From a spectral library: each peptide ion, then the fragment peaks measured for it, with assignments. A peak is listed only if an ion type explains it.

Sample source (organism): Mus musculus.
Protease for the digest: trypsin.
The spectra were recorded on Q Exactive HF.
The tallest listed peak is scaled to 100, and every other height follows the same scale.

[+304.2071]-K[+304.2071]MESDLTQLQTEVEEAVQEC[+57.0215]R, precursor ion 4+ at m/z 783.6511
  600.333;100 (b5++)
  771.428;98 (b8++)
  656.875;57 (b6++)
  707.399;49 (b7++)
  698.393;42 (b7-H2O++)
  1020.441;42 (y8)
  762.357;38 (y6)
  1119.510;34 (y9)
  891.399;30 (y7)
  827.970;30 (b9++)
  592.251;29 (y4)
  762.422;26 (b8-H2O++)
  335.149;26 (y2)
  691.319;25 (y5)
  1349.599;22 (y11)
  175.119;20 (y1)
  499.303;15 (b3++)
  212.103;15 (int(TQ-H2O))
  464.192;12 (y3)
  230.113;12 (int(TQ))
  892.000;12 (b10++)
  1248.553;12 (y10)
  231.097;11 (int(TE))
  434.782;11 (b2++)
  229.118;9 (int(DL))
  305.214;8 (tag ion)
  242.150;8 (int(QL))
  575.224;8 (y4-NH3)
  201.123;8 (int(DL-CO))
  213.087;7 (int(TE-H2O))
  369.261;7 (b1++)
  158.092;7 (y1-NH3)
  318.123;7 (y2-NH3)
  542.820;6 (b4++)
Probability: 99%

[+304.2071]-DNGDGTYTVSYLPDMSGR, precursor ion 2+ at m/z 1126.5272
  450.213;100 (y4)
  662.293;38 (y6)
  420.241;37 (b1)
  706.333;33 (b4)
  175.119;24 (y1)
  1546.721;20 (y14)
  305.214;20 (tag ion)
  136.076;15 (Y immonium)
  213.087;14 (int(PD))
  645.265;12 (y6-NH3)
  1025.470;11 (y9)
  1227.586;11 (b9)
  864.402;10 (b6)
  158.092;10 (y1-NH3)
  775.376;9 (y7)
  1118.022;8 (precursor-NH3++)
  1110.504;7 (b8-H2O)
  319.172;7 (y3)
  534.285;7 (b2)
  1128.513;7 (b8)
  939.444;7 (y8 isotope)
  232.140;7 (y2)
  938.441;6 (y8)
  1124.539;6 (y10)
  763.353;6 (b5)
  433.187;6 (y4-NH3)
  344.127;6 (int(PDM))
  1225.586;5 (y11)
  302.145;5 (y3-NH3)
  591.307;5 (b3)
  1297.604;5 (b10-H2O isotope)
  846.390;5 (b6-H2O)
  215.114;5 (y2-NH3)
  1296.596;4 (b10-H2O)
Probability: 99%

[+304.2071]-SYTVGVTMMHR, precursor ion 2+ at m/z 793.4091
  175.119;100 (y1)
  392.246;33 (b1)
  305.214;30 (tag ion)
  812.447;29 (b5)
  295.151;29 (y2-NH3)
  656.358;26 (b3)
  831.396;26 (y7)
  755.426;21 (b4)
  930.465;20 (y8)
  1031.513;19 (y9)
  1194.575;19 (y10)
  911.517;18 (b6)
  312.177;18 (y2)
  814.371;17 (y7-NH3)
  1012.564;16 (b7)
  555.310;15 (b2)
  158.092;14 (y1-NH3)
  675.307;14 (y5)
  574.260;13 (y4)
  364.251;12 (a1)
  443.218;12 (y3)
  426.191;12 (y3-NH3)
  658.281;11 (y5-NH3)
  994.552;11 (b7-H2O)
  784.898;10 (precursor-NH3++)
  136.076;10 (Y immonium)
  527.314;8 (a2)
  557.234;7 (y4-NH3)
  1143.611;7 (b8)
Probability: 99%